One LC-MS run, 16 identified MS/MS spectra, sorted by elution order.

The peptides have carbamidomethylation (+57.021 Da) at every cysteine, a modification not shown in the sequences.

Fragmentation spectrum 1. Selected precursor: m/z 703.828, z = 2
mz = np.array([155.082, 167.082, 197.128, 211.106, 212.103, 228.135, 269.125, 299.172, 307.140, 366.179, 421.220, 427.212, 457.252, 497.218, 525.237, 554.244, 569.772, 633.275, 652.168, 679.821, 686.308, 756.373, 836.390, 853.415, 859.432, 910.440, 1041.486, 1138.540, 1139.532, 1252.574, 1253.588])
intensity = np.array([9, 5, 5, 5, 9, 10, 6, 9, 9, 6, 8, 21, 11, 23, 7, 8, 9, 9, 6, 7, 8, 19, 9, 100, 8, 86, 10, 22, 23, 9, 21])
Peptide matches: {"GPGGPMGPP(ox)GEQGPR": 0.98}
Marked peaks: {"y8": 853.415, "y9": 910.440, "b6": 497.218, "y11": 1138.540, "y8(2+)": 427.212, "y7": 756.373, "y4": 457.252, "y10": 1041.486, "y8-NH3": 836.390, "b2": 155.082, "b8-H2O": 633.275, "y11(2+)": 569.772, "b3": 212.103, "y13": 1252.574, "b7": 554.244, "b5": 366.179, "b4": 269.125}

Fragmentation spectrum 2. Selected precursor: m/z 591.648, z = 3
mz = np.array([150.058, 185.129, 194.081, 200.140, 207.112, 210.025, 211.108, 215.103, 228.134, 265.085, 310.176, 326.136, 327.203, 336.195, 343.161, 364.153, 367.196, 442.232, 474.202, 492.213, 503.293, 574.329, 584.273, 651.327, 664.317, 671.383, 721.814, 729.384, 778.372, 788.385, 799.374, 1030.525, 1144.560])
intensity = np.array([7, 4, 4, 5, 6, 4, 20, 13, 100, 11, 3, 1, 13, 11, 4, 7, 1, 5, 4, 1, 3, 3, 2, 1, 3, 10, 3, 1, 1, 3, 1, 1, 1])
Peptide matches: {"LAMLSINNKHFHGYK": 0.90}
Marked peaks: {"b2": 185.129, "y6": 788.385, "y2": 310.176, "y8": 1030.525, "y5": 651.327, "y12(2+)": 729.384, "y9": 1144.560, "y3": 367.196}

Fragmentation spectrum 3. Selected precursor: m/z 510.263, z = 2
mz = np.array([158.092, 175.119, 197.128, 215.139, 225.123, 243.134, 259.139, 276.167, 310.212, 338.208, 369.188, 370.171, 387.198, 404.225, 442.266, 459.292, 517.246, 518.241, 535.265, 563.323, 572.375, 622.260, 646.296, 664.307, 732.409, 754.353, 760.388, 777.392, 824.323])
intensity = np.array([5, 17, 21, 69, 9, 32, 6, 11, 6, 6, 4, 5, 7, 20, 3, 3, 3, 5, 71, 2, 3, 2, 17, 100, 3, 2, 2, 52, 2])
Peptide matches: {"ELIEMQTR": 0.99}
Marked peaks: {"y5": 664.307, "y4": 535.265, "a2": 215.139, "y6": 777.392, "b2": 243.134, "y3": 404.225, "y5-H2O": 646.296, "y1": 175.119, "y2": 276.167, "b2-H2O": 225.123, "y3-NH3": 387.198, "y2-NH3": 259.139, "b3-H2O": 338.208, "y1-NH3": 158.092, "y4-NH3": 518.241}

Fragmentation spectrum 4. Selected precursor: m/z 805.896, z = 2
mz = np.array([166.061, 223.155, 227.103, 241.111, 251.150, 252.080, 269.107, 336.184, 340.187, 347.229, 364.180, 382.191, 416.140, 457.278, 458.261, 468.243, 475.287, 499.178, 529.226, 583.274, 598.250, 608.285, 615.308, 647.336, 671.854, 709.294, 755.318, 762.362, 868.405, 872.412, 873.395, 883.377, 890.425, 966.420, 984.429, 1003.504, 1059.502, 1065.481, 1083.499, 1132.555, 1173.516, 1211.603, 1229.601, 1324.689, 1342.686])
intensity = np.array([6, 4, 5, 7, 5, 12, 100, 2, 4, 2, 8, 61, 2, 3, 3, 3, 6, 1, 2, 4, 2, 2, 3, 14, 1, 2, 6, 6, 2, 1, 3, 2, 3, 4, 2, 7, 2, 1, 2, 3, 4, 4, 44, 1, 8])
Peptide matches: {"MHLPELQDGDQTVK": 0.99}
Marked peaks: {"b2": 269.107, "b3": 382.191, "y11": 1229.601, "y6": 647.336, "b3-H2O": 364.180, "y12": 1342.686, "y9": 1003.504, "a2": 241.111, "y4": 475.287, "y7": 762.362, "internal PE": 227.103, "internal HL": 251.150, "internal LPE": 340.187, "internal PELQD": 583.274, "internal HL-CO": 223.155, "y4-NH3": 458.261, "y10": 1132.555, "internal PELQ": 468.243, "y8": 890.425, "y4-H2O": 457.278, "y11(2+)": 615.308, "y8-NH3": 873.395, "y3": 347.229, "b5": 608.285, "internal QDGD": 416.140, "y8-H2O": 872.412}

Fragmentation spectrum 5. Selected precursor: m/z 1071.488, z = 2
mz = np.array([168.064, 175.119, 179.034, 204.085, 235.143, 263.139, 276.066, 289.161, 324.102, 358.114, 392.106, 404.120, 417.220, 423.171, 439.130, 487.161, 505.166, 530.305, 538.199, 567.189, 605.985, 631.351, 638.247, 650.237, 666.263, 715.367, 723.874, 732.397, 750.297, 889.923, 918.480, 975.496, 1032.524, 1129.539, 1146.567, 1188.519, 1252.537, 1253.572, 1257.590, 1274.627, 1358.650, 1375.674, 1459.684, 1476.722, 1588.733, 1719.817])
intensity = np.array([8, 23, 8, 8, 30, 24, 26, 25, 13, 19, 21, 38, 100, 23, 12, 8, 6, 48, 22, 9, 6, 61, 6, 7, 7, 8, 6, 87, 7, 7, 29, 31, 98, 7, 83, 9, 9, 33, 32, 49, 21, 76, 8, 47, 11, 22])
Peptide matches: {"VYCDQTTQNGGWTTIQNR": 0.99}
Marked peaks: {"y3": 417.220, "y9": 1032.524, "y6": 732.397, "y10": 1146.567, "y12": 1375.674, "y5": 631.351, "y11": 1274.627, "y4": 530.305, "y13": 1476.722, "y11-NH3": 1257.590, "y8": 975.496, "a2": 235.143, "y7": 918.480, "internal CD": 276.066, "y2": 289.161, "b2": 263.139, "b3": 423.171, "y1": 175.119, "b4": 538.199, "y15": 1719.817, "y12-NH3": 1358.650, "internal YC": 324.102, "internal YCD": 439.130, "internal YCDQ": 567.189, "y13-NH3": 1459.684, "y6-NH3": 715.367, "y10-NH3": 1129.539, "b5": 666.263}

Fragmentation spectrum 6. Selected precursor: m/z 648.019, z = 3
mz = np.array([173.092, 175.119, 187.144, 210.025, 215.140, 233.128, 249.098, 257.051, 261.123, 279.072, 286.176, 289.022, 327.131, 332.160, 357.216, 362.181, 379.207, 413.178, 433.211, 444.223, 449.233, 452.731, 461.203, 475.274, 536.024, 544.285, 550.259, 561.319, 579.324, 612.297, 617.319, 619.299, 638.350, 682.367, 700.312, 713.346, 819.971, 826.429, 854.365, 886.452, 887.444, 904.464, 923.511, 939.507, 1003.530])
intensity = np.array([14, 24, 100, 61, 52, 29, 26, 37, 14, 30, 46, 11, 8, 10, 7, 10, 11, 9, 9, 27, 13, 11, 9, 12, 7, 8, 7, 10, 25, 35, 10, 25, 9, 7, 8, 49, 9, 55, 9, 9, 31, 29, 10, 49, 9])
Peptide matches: {"QHLLSPGNGVLLTYSSQK": 0.90}
Marked peaks: {"internal LT-CO": 187.144, "y7": 826.429, "internal LT": 215.140, "y6": 713.346, "y8": 939.507, "y5": 612.297, "b9-NH3": 887.444, "b9": 904.464, "b9-NH3(2+)": 444.223, "b2-NH3": 249.098, "b5": 579.324, "y3-NH3(2+)": 173.092, "y4": 449.233, "b4-NH3": 475.274, "b3": 379.207, "b9(2+)": 452.731, "b3-NH3": 362.181, "b5-H2O": 561.319, "b10": 1003.530, "b9-H2O": 886.452, "y13(2+)": 682.367}

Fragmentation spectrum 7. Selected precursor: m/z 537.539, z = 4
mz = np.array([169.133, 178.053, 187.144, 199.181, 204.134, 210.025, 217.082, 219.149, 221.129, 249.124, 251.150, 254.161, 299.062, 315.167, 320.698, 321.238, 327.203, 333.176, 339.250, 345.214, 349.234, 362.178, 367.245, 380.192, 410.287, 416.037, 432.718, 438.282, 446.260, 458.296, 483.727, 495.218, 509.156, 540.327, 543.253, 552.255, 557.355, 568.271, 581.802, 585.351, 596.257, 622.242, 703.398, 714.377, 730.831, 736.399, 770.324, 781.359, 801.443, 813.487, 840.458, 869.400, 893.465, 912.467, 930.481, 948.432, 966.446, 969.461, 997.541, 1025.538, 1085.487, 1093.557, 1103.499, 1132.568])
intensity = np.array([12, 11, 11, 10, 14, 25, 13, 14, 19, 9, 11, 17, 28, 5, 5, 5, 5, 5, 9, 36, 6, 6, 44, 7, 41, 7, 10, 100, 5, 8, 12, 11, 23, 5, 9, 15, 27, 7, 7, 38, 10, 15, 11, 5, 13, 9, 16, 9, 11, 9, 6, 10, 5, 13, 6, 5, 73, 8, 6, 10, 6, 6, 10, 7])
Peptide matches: {"LTFVDTPKIYEHGSIIEGK": 0.90}
Marked peaks: {"y2": 204.134, "y7": 703.398, "a2": 187.144, "y10": 1132.568, "y8": 840.458, "y4": 446.260, "y16(2+)": 893.465, "y3-H2O": 315.167, "y3": 333.176}

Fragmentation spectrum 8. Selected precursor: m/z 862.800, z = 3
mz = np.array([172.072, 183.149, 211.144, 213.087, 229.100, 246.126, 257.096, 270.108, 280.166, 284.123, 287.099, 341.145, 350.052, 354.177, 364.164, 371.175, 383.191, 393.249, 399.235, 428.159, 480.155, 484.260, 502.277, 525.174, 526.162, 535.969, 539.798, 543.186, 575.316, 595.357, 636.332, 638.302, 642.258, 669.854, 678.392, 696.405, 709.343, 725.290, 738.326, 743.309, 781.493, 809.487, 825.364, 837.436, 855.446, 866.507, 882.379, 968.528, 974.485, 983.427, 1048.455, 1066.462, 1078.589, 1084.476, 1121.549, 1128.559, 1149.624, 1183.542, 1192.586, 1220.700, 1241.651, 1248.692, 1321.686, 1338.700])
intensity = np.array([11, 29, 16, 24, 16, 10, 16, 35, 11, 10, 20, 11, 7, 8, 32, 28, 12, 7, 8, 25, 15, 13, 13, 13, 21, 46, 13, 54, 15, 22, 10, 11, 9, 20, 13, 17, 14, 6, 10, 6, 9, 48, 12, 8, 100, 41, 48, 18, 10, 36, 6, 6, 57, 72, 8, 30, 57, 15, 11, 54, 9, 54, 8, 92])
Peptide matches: {"LREPVTLGPDAVPICLPQQHFAK": 0.99}
Marked peaks: {"y7": 855.446, "y11": 1338.700, "b11": 1149.624, "b10": 1078.589, "a12": 1220.700, "b12": 1248.692, "b7": 809.487, "b8": 866.507, "internal GPD": 270.108, "y9": 1128.559, "internal PI-CO": 183.149, "internal PIC": 371.175, "internal PD": 213.087, "b5": 595.357, "y11(2+)": 669.854, "y8": 968.528, "b6": 696.405, "internal PI": 211.144, "b11(2+)": 575.316, "internal PQQHFA": 709.343, "b6-H2O": 678.392, "b10(2+)": 539.798, "internal PICL": 484.260, "y4": 502.277, "internal LGPD": 383.191, "internal PQQHF": 638.302, "internal GPDA": 341.145, "internal PDA": 284.123, "a7": 781.493, "y10": 1241.651, "b3": 399.235, "internal PQQ": 354.177}

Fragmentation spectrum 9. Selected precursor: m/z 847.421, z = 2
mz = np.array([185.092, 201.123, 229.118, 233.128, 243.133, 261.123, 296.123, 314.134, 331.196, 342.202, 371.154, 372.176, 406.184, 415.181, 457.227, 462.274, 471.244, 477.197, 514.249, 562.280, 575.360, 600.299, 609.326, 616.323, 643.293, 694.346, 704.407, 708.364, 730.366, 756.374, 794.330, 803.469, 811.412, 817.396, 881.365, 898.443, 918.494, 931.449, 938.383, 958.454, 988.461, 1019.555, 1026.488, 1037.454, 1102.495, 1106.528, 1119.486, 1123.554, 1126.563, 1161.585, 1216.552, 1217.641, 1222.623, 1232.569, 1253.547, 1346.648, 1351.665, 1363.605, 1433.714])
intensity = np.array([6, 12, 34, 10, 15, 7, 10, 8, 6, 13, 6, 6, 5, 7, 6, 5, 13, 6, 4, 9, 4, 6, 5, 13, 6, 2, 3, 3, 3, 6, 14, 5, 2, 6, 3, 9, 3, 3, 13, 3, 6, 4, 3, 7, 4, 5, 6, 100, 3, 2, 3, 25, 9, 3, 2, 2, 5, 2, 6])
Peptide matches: {"YPSEPTTDVEIMALK": 0.99}
Marked peaks: {"y11": 1217.641, "a2": 233.128, "b2": 261.123, "b10": 1119.486, "y13": 1433.714, "b4": 477.197, "y4": 462.274, "y11(2+)": 609.326, "y7": 803.469, "y5": 575.360, "y9": 1019.555, "y8": 918.494, "y6": 704.407, "b11": 1232.569, "y13-H2O(2+)": 708.364, "b12": 1363.605}
Looks chimeric with: VEIEVPQSCSYILR (2+), giving b2 229.118, b3 342.202, b4 471.244, y6 811.412, y7 898.443, y9 1123.554, y10 1222.623, y11 1351.665

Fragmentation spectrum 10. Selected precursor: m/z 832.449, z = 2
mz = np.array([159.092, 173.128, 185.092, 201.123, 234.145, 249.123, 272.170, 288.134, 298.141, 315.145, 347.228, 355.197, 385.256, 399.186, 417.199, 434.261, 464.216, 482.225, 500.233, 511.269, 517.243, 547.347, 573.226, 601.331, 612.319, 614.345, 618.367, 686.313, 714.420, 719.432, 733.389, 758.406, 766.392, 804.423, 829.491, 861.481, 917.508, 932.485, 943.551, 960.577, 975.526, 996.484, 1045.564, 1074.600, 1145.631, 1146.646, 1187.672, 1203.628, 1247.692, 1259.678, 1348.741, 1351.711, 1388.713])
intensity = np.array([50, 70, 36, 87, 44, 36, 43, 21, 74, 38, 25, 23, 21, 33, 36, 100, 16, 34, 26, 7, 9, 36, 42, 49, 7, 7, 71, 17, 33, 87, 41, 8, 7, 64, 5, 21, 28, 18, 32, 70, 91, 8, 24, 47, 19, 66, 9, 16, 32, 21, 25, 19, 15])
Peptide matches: {"DSITTWQITAISLSK": 0.99}
Marked peaks: {"y4": 434.261, "y7": 719.432, "internal SI": 201.123, "b3-H2O": 298.141, "y9": 960.577, "internal SI-CO": 173.128, "y10": 1146.646, "W immonium": 159.092, "y2": 234.145, "internal WQ": 315.145, "y5": 547.347, "b4": 417.199, "b4-H2O": 399.186, "y11": 1247.692, "y9-NH3": 943.551, "b5-H2O": 500.233, "y3": 347.228, "y12": 1348.741, "internal TW": 288.134, "b6-H2O": 686.313, "internal TTWQ": 517.243}

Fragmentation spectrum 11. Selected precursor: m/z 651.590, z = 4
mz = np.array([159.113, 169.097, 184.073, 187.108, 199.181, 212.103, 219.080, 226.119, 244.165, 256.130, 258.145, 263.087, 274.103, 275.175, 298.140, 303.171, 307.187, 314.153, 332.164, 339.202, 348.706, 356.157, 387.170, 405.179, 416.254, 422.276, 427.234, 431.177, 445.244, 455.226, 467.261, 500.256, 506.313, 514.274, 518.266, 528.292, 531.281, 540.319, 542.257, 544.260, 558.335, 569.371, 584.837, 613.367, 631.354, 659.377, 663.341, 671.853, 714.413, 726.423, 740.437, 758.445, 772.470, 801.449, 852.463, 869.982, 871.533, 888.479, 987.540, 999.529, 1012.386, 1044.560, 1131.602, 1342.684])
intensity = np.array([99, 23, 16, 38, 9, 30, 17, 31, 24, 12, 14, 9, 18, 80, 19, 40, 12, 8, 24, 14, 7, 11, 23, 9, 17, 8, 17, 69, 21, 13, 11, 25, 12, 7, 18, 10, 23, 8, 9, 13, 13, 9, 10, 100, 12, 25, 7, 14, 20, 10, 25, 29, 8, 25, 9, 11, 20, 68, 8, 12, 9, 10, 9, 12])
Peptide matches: {"SVSMIILLTDGMPNSGVSSTPQIQK": 0.99}
Marked peaks: {"y5": 613.367, "a2": 159.113, "y2": 275.175, "y8": 888.479, "b2": 187.108, "internal PQ": 226.119, "internal PN": 212.103, "b5-H2O": 500.256, "y7": 801.449, "internal SMI": 332.164, "b2-H2O": 169.097, "b4-H2O": 387.170, "y6": 714.413, "b5": 518.266, "internal TDG": 274.103, "internal SM": 219.080, "internal PQI": 339.202, "y2-NH3": 258.145, "y13(2+)": 671.853, "internal PNSGV": 455.226, "b6": 631.354, "y13": 1342.684, "b3-H2O": 256.130, "y5(2+)": 307.187, "internal PQIQ": 467.261, "internal PNSG": 356.157, "y10": 1044.560, "b7-H2O": 726.423, "b4": 405.179, "internal PNSGVS": 542.257, "y11": 1131.602, "internal SMI-H2O": 314.153, "y9": 987.540, "y13-NH3(2+)": 663.341, "y10-NH3(2+)": 514.274, "y6-H2O(2+)": 348.706}

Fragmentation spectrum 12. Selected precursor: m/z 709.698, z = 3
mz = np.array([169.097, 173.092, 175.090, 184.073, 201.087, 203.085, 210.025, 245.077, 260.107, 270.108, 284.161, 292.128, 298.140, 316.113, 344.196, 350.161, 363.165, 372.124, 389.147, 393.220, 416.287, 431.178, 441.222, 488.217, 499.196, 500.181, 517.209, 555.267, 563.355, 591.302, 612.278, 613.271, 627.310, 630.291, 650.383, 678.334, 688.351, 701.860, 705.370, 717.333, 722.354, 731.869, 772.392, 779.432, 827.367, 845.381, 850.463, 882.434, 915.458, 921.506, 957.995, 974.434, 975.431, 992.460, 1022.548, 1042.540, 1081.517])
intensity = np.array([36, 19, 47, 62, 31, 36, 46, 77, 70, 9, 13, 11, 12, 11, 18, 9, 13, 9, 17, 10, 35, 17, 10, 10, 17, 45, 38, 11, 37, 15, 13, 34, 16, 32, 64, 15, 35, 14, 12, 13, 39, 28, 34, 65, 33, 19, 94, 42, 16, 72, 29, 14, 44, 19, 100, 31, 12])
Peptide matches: {"QMEQISQFLTAAESFGVIK": 0.99}
Marked peaks: {"y10": 1022.548, "y8": 850.463, "y9": 921.506, "b2": 260.107, "y7": 779.432, "y6": 650.383, "b4-NH3": 500.181, "b8-NH3": 975.431, "b4": 517.209, "y5": 563.355, "y4": 416.287, "b5-NH3": 613.271, "b7-H2O": 827.367, "b5": 630.291, "internal AE": 201.087, "internal TA": 173.092, "b8": 992.460, "b7": 845.381, "b3": 389.147, "b4-H2O": 499.196, "b8-H2O": 974.434, "b5-H2O": 612.278, "b6": 717.333, "internal SQF": 363.165, "internal SFG": 292.128, "b3-NH3": 372.124}

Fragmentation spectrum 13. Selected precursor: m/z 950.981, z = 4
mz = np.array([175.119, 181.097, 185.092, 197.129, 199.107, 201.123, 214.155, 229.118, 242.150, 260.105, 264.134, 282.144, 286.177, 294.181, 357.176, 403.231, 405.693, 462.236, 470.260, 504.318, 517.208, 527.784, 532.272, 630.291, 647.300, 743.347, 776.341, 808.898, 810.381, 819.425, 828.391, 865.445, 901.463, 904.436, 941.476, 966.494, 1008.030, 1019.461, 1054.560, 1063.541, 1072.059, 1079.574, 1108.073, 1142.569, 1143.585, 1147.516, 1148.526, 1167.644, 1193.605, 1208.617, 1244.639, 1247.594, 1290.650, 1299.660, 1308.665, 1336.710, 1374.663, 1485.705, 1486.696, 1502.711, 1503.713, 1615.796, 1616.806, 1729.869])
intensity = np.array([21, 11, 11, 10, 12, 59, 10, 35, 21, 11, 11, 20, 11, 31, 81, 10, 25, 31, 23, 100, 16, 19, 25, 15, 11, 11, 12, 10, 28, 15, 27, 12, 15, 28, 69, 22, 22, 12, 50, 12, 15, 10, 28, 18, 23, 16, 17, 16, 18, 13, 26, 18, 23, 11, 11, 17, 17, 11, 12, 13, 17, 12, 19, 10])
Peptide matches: {"DLQIQTTQQMQTTAAQITALLQQVQDKEDEIDR": 0.90}
Marked peaks: {"b3": 357.176, "a2": 201.123, "b2": 229.118, "y7": 904.436, "y4": 532.272, "b4": 470.260, "y1": 175.119, "y13 iso1": 1616.806, "y11": 1374.663, "y9 iso1": 1148.526, "y12 iso1": 1503.713, "y9": 1147.516, "y12": 1502.711, "y13": 1615.796, "y6": 776.341, "y8": 1019.461, "y5": 647.300, "y12-NH3(2+)": 743.347, "internal ITA": 286.177, "y3": 403.231}

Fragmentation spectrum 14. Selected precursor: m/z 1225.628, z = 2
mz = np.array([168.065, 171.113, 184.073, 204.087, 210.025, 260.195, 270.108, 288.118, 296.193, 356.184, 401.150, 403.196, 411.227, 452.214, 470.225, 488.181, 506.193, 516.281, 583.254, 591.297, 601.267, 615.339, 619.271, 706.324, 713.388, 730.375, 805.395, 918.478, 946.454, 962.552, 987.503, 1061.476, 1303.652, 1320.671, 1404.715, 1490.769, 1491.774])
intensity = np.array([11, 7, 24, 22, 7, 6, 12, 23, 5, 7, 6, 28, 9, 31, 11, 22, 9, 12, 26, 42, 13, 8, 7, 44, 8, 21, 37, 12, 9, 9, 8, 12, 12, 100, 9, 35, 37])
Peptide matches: {"DATMSILDIGLPTGFIVDTDDLK": 0.90}
Marked peaks: {"y12": 1320.671, "y6": 706.324, "y5": 591.297, "y7": 805.395, "y14 iso1": 1491.774, "y14": 1490.769, "internal PTGF": 403.196, "b3": 288.118, "b5-H2O": 488.181, "b6-H2O": 601.267, "b3-H2O": 270.108, "y12-NH3": 1303.652, "y8": 918.478, "internal PTGFI": 516.281, "b5": 506.193, "internal IG": 171.113, "b6": 619.271, "b4-H2O": 401.150, "y2": 260.195}

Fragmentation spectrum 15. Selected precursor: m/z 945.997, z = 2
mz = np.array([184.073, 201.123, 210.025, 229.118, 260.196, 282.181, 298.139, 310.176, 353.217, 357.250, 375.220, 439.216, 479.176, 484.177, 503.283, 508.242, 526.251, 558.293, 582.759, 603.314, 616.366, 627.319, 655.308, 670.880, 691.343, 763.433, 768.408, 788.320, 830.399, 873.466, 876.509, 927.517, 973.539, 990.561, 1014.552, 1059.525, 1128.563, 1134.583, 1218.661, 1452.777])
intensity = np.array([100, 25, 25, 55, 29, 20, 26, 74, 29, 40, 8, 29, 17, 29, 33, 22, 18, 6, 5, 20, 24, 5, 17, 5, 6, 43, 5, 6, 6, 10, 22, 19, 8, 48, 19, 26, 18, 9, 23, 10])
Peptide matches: {"(pyro)-QVVESFDINLFIQDLK": 0.99}
Marked peaks: {"b3": 310.176, "internal VE": 229.118, "y8": 990.561, "y6": 763.433, "y4": 503.283, "y2": 260.196, "b4": 439.216, "internal VE-CO": 201.123, "y5": 616.366, "y10": 1218.661, "y7": 876.509, "b5-H2O": 508.242, "a3": 282.181, "b10": 1128.563, "b5": 526.251, "internal ESFD": 479.176, "b6-H2O": 655.308, "y12": 1452.777, "y8-NH3": 973.539, "y3": 375.220}

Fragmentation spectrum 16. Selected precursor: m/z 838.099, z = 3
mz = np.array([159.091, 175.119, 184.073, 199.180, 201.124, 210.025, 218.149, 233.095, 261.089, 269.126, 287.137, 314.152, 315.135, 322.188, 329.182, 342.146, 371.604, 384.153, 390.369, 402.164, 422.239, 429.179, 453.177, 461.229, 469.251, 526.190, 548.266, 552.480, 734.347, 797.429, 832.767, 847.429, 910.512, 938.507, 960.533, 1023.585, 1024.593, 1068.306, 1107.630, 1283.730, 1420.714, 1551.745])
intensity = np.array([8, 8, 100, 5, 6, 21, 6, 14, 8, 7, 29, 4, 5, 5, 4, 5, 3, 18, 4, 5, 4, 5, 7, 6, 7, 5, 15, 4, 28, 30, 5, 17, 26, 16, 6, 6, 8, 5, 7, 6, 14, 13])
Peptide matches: {"EMVSDLDPLTQLM(ox)LINTIFFR": 0.90}
Marked peaks: {"y6": 797.429, "y7": 910.512, "a2": 233.095, "b2": 261.089, "y1": 175.119, "y3": 469.251, "y8": 1023.585, "y10": 1283.730, "b4-H2O": 429.179, "b3-H2O": 342.146, "y2": 322.188, "internal INT": 329.182}

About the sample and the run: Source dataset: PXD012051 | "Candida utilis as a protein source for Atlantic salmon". Organism(s): Salmo salar. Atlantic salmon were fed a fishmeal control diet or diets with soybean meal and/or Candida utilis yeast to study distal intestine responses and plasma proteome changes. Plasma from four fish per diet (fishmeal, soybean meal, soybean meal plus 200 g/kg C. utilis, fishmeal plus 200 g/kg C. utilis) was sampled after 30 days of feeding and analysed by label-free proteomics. Conditions of this sample: material: blood plasma. enzyme=trypsin. The data come from Q Exactive.